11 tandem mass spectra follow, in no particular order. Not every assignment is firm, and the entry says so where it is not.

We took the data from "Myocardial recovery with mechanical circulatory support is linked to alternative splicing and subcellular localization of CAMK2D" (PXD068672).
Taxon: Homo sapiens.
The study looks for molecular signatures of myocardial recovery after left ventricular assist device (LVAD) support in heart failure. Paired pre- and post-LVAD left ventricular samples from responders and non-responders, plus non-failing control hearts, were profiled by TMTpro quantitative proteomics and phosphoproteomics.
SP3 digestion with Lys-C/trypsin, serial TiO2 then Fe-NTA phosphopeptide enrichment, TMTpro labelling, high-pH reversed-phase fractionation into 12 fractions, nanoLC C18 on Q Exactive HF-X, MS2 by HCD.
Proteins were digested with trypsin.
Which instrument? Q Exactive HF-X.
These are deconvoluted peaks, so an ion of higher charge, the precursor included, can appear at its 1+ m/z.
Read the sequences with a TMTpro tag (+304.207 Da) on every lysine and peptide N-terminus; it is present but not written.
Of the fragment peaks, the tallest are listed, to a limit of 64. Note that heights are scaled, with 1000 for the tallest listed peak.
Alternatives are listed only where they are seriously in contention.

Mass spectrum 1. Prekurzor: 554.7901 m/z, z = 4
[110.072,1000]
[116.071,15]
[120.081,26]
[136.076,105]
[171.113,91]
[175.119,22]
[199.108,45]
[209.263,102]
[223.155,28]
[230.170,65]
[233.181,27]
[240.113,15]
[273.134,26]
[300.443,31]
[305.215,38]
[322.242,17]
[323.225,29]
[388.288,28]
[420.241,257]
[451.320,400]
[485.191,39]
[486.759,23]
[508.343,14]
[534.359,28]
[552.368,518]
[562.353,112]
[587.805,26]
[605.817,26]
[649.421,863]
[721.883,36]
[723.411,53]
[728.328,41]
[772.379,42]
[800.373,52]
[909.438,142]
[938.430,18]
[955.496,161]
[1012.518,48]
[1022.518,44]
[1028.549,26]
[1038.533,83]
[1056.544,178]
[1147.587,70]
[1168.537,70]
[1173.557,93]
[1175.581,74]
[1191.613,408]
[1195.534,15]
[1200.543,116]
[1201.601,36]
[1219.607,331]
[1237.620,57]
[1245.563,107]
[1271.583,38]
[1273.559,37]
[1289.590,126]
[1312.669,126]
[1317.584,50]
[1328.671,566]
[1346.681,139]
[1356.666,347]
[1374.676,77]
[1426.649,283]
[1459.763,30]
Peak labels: 110.072 [imm. H], 120.081 [imm. F], 136.076 [imm. Y], 171.113 [int(PT-CO)], 199.108 [int(PT)], 305.215 [intact tag], 420.241 [b1], 451.320 [y1], 534.359 [y2-H2O], 552.368 [y2], 649.421 [y3], 723.411 [b3], 955.496 [b5-H3PO4], 1056.544 [b6-H3PO4], 1219.607 [b7-H3PO4], 1289.590 [a7], 1312.669 [y8-H2O], 1317.584 [b7], 1356.666 [b8-H3PO4]
Possible peptides:
  DFRYS[+79.9663]TYHIPTK (very likely)
  DFRYST[+79.9663]YHIPTK (long shot)
The doubt is over which residue is modified.

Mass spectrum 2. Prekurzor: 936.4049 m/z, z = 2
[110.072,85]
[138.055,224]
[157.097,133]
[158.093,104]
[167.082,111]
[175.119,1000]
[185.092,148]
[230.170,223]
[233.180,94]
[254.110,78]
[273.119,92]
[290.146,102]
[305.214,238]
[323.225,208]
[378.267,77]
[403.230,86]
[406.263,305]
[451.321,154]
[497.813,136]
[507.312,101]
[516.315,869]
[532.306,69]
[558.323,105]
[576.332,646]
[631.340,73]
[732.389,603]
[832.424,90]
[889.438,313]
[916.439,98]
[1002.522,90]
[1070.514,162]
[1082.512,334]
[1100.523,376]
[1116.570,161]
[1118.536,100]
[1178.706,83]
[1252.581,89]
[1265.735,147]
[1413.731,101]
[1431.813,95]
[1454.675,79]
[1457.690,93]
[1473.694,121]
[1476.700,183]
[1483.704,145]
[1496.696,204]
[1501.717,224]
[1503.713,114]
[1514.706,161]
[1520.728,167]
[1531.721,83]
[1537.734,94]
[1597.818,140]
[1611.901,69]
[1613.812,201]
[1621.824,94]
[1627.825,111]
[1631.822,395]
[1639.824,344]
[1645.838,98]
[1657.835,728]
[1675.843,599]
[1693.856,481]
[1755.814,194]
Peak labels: 158.093 [y1-NH3], 175.119 [y1], 273.119 [y2-NH3], 290.146 [y2], 305.214 [intact tag], 378.267 [a1], 403.230 [y3], 406.263 [b1], 507.312 [b2], 516.315 [y4], 576.332 [b3-H3PO4], 631.340 [y5], 732.389 [y6], 916.439 [y8-H3PO4], 1100.523 [y10-H3PO4]
Possible peptides:
  TTS[+79.9663]PSS[+79.9663]DTDLLDR (likely)
  TTS[+79.9663]PS[+79.9663]SDTDLLDR (long shot)
The doubt is over which residue is modified.

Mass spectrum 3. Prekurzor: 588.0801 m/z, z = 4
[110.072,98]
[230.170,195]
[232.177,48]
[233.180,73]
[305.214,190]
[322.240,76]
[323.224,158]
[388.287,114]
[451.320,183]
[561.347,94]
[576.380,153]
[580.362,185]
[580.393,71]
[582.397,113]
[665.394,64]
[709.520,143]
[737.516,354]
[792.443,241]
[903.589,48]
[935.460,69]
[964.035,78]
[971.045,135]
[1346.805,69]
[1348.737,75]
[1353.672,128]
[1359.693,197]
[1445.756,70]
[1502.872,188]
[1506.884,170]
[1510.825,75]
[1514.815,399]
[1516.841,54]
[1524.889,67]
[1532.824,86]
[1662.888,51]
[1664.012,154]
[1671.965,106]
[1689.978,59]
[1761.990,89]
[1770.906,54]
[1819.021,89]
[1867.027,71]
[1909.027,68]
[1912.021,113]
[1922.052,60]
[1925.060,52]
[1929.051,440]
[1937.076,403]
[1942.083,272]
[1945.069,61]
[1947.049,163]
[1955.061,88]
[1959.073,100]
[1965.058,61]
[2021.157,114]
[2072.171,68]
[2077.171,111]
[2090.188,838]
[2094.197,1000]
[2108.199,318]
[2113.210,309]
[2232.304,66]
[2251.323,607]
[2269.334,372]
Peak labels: 305.214 [intact tag], 451.320 [y1], 580.362 [y2], 709.520 [a1], 737.516 [b1], 792.443 [y4], 903.589 [b3-H3PO4], 1346.805 [b7-H3PO4], 1348.737 [y9], 1514.815 [y11-H3PO4], 1671.965 [b10-H3PO4]
Possible peptides:
  KPS[+79.9663]ASERLPDEK (very likely)
  KPSAS[+79.9663]ERLPDEK (long shot)
The doubt is over which residue is modified.

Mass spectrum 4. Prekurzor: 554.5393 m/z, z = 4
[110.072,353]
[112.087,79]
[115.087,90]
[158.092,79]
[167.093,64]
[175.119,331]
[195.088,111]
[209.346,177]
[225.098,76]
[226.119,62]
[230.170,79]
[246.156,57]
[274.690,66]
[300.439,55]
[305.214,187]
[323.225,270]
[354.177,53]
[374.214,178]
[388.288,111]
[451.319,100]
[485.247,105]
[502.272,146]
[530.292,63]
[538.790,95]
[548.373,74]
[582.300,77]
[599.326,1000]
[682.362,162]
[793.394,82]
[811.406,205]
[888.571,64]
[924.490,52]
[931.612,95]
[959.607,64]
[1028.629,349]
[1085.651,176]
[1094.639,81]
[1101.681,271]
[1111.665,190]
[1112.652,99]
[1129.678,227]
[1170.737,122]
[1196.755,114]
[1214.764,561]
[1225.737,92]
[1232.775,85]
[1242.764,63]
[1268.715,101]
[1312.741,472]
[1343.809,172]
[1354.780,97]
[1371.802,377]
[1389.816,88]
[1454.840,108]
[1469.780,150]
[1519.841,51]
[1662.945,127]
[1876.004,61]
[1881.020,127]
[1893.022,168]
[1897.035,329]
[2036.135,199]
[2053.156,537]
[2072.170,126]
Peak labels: 112.087 [imm. R-NH3], 158.092 [y1-NH3], 175.119 [y1], 246.156 [y2], 305.214 [intact tag], 354.177 [int(PQQ)], 374.214 [y3], 485.247 [y4-NH3], 502.272 [y4], 548.373 [a3], 582.300 [y5-NH3], 599.326 [y5], 682.362 [y6-CH4SO], 811.406 [y7-CH4SO], 888.571 [b5], 924.490 [y8-CH4SO], 931.612 [a6], 959.607 [b6], 1028.629 [b7-H3PO4], 1129.678 [b8-H3PO4], 1242.764 [b9-H3PO4], 1371.802 [b10-H3PO4], 1469.780 [b10]
Possible peptides:
  SAIRRAS[+79.9663]TIEM[+15.9949]PQQAR (likely)
  SAIRRAST[+79.9663]IEM[+15.9949]PQQAR (long shot)
The doubt is over which residue is modified.

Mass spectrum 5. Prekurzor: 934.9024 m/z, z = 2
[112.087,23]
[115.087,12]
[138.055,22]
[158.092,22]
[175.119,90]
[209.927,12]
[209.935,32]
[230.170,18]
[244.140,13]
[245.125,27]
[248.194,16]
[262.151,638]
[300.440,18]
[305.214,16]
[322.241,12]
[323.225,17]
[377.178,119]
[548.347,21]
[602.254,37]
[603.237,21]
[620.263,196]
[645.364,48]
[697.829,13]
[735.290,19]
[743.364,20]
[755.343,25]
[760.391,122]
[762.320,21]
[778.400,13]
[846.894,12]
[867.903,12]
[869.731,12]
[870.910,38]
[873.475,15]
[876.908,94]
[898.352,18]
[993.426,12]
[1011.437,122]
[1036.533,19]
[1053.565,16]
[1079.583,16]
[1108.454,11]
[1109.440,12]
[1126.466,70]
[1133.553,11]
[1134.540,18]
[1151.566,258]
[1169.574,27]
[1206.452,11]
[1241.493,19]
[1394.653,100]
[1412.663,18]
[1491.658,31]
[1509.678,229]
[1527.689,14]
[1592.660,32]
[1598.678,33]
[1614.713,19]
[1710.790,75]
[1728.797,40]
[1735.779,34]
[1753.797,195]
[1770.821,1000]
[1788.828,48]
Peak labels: 112.087 [imm. R-NH3], 158.092 [y1-NH3], 175.119 [y1], 244.140 [y2-H2O], 245.125 [y2-NH3], 262.151 [y2], 305.214 [intact tag], 377.178 [y3], 602.254 [y5-H2O], 603.237 [y5-NH3], 620.263 [y5], 645.364 [b3-H3PO4], 697.829 [b9-H3PO4^2], 735.290 [y6], 755.343 [b10-H3PO4^2], 760.391 [b4-H3PO4], 873.475 [b5-H3PO4], 898.352 [y7], 993.426 [y8-H2O], 1011.437 [y8], 1036.533 [b6-H3PO4], 1108.454 [y9-H2O], 1109.440 [y9-NH3], 1126.466 [y9], 1151.566 [b7-H3PO4], 1241.493 [y10], 1394.653 [b9-H3PO4], 1509.678 [b10-H3PO4]
Possible peptides:
  S[+79.9663]RDDLYDQDDSR (near certain)

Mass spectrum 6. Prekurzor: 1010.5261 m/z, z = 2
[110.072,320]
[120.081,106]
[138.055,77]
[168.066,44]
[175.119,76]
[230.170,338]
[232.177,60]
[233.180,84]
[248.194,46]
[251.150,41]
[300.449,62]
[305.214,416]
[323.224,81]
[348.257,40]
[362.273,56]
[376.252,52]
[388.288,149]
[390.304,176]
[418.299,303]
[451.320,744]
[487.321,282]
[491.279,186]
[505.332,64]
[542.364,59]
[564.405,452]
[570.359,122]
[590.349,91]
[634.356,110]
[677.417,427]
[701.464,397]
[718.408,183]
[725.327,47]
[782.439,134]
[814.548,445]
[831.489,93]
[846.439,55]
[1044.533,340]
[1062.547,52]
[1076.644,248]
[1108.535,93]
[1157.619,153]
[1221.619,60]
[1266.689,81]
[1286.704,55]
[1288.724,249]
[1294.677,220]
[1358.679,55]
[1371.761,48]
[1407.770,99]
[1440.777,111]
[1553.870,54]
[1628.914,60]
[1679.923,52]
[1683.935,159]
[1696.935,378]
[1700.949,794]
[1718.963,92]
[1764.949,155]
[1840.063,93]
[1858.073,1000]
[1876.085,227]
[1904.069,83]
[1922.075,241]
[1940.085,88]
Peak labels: 110.072 [imm. H], 120.081 [imm. F], 305.214 [intact tag], 390.304 [a1], 418.299 [b1], 451.320 [y1], 487.321 [b2-H3PO4], 564.405 [y2], 634.356 [b3-H3PO4], 701.464 [y3], 725.327 [int(PDFDLH)], 814.548 [y4], 846.439 [b5-H3PO4], 1076.644 [y6], 1108.535 [b7-H3PO4], 1221.619 [b8-H3PO4], 1288.724 [y8], 1358.679 [b9-H3PO4], 1371.761 [y9-CH4SO]
Possible peptides:
  IS[+79.9663]M[+15.9949]PDFDLHLK (near certain)

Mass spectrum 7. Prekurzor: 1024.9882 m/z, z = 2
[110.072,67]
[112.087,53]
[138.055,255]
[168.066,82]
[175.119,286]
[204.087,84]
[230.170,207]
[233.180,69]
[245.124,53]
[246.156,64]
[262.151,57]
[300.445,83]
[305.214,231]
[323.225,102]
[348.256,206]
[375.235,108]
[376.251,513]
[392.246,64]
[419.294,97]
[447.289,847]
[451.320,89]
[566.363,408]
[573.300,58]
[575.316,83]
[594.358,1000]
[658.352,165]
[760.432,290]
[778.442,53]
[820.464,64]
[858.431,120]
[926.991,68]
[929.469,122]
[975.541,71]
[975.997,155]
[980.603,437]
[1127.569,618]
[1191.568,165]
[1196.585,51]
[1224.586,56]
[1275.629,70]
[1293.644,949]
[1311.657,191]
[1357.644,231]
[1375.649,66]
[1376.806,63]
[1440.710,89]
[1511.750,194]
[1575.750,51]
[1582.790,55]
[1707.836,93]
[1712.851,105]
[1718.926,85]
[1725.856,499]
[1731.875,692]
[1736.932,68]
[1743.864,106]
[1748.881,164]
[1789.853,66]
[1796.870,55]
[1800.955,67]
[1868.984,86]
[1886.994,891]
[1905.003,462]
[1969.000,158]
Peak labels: 112.087 [imm. R-NH3], 175.119 [y1], 245.124 [y2-NH3], 262.151 [y2], 305.214 [intact tag], 348.256 [a1], 375.235 [y3], 376.251 [b1], 419.294 [a2], 447.289 [b2], 566.363 [a3], 575.316 [y5], 594.358 [b3], 658.352 [y6-CH4SO], 760.432 [b5-H3PO4], 858.431 [y8-CH4SO], 929.469 [y9-CH4SO], 975.997 [precursor-H3PO4^2], 1127.569 [y11-CH4SO], 1191.568 [y11], 1357.644 [y13-H3PO4], 1575.750 [y15-H3PO4]
Possible peptides:
  AAFPS[+79.9663]PTAAEM[+15.9949]AEISR (very likely)

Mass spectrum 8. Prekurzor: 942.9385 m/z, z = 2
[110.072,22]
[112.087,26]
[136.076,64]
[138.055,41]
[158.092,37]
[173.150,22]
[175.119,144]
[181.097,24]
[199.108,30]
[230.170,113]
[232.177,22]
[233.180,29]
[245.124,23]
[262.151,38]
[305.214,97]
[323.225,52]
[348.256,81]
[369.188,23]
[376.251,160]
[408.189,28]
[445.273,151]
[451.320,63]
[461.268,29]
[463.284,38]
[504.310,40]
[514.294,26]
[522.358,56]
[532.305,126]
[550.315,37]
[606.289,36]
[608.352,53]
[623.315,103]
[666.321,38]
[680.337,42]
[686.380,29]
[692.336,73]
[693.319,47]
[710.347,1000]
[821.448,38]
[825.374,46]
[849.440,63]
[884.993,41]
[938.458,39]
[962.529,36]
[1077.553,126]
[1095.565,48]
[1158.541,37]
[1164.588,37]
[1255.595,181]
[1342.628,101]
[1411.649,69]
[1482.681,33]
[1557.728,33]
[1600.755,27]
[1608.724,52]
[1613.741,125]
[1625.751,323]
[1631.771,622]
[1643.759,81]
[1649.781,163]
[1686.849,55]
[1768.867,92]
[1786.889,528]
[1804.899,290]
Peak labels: 112.087 [imm. R-NH3], 136.076 [imm. Y], 158.092 [y1-NH3], 175.119 [y1], 181.097 [int(PT-H2O)], 199.108 [int(PT)], 245.124 [y2-NH3], 262.151 [y2], 305.214 [intact tag], 348.256 [a1], 376.251 [b1], 408.189 [y3-NH3], 445.273 [b2-H2O], 463.284 [b2], 532.305 [b3-H3PO4], 606.289 [y5-NH3], 623.315 [y5], 686.380 [b5-H3PO4], 692.336 [y6-H2O], 693.319 [y6-NH3], 710.347 [y6], 825.374 [y7], 849.440 [b6-H3PO4], 938.458 [y8], 962.529 [b7-H3PO4], 1077.553 [b8-H3PO4], 1158.541 [y10], 1164.588 [b9-H3PO4], 1255.595 [y11], 1411.649 [y13-H3PO4]
Possible peptides:
  ASS[+79.9663]PGYIDSPTYSR (toss-up)
  AS[+79.9663]SPGYIDSPTYSR (toss-up)
The doubt is over which residue is modified.

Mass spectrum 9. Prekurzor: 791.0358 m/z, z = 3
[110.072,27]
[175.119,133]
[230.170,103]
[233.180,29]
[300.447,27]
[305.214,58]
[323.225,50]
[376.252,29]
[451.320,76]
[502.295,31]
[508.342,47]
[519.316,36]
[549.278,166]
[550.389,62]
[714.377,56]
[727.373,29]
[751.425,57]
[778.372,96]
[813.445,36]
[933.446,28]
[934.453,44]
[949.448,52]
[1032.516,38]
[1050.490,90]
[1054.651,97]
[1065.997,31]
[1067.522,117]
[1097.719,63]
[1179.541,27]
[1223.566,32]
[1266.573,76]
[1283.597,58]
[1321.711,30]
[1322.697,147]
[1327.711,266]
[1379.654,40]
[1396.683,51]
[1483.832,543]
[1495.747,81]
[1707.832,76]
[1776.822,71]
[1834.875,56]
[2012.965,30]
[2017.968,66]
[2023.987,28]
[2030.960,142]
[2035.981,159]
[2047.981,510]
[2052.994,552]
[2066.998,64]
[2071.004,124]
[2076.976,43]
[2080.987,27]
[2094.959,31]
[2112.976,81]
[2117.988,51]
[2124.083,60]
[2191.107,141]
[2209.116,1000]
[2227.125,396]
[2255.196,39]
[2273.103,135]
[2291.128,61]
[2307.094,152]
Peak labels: 175.119 [y1], 305.214 [intact tag], 376.252 [b1], 502.295 [b3-H3PO4], 549.278 [y5], 778.372 [b5-H3PO4], 949.448 [y9-NH3], 1050.490 [y10-NH3], 1067.522 [y10], 1179.541 [y11-NH3], 1266.573 [y12-NH3], 1283.597 [y12], 1379.654 [y13-NH3], 1396.683 [y13], 1495.747 [y14], 1707.832 [y16-CH4SO]
Possible peptides:
  AGS[+79.9663]M[+15.9949]EVLSETSSSRPGGYR (very likely)

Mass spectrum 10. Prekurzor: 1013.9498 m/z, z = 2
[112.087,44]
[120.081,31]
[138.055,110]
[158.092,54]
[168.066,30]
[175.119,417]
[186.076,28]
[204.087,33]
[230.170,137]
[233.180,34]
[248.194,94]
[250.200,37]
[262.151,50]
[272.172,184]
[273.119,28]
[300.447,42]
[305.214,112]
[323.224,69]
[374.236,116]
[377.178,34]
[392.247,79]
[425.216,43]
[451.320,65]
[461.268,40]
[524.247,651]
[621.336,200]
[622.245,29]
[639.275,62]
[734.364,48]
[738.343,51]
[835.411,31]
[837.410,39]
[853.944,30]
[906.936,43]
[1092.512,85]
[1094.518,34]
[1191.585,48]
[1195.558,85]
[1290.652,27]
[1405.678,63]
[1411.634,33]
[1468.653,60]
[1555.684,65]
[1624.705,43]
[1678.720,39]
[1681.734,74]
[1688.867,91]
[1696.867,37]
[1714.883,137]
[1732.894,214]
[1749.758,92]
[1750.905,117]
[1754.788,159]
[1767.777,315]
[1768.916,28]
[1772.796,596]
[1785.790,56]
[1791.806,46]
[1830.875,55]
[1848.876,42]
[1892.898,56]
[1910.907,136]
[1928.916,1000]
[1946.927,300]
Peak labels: 112.087 [imm. R-NH3], 120.081 [imm. F], 158.092 [y1-NH3], 175.119 [y1], 273.119 [y2-NH3], 305.214 [intact tag], 377.178 [y3], 461.268 [b2-H3PO4], 524.247 [y4], 622.245 [y5-NH3], 639.275 [y5], 734.364 [b5-H3PO4], 738.343 [y6], 835.411 [b6-H3PO4], 837.410 [y7], 1092.512 [b8-H3PO4], 1094.518 [y9], 1191.585 [b9-H3PO4], 1195.558 [y10], 1290.652 [b10-H3PO4], 1405.678 [b11-H3PO4], 1411.634 [y12], 1468.653 [y13], 1555.684 [y14]
Possible peptides:
  S[+79.9663]SGSETEQVVDFSDR (likely)
  SS[+79.9663]GSETEQVVDFSDR (long shot)
The doubt is over which residue is modified.

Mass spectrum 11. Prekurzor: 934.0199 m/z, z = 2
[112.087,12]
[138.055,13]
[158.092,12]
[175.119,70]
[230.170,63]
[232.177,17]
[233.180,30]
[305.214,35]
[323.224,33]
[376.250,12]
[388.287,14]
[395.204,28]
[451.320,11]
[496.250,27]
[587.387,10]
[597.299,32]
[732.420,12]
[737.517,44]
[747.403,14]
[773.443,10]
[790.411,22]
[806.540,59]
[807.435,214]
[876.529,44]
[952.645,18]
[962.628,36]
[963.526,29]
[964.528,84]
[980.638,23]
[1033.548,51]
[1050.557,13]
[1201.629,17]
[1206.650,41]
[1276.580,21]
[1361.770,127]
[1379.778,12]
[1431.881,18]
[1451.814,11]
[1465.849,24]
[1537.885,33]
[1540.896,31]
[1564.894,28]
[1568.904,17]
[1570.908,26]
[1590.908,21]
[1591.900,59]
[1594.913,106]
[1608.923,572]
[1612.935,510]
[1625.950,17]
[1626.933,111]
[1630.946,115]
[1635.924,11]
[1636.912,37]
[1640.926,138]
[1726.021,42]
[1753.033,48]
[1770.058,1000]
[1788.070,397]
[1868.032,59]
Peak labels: 112.087 [imm. R-NH3], 158.092 [y1-NH3], 175.119 [y1], 305.214 [intact tag], 395.204 [y3], 496.250 [y4], 597.299 [y5], 737.517 [b1], 790.411 [y7-NH3], 806.540 [b2-H3PO4], 807.435 [y7], 962.628 [b4-H3PO4], 963.526 [y9], 1431.881 [b9-H3PO4]
Possible peptides:
  KS[+79.9663]GVPLTTGYR (very likely)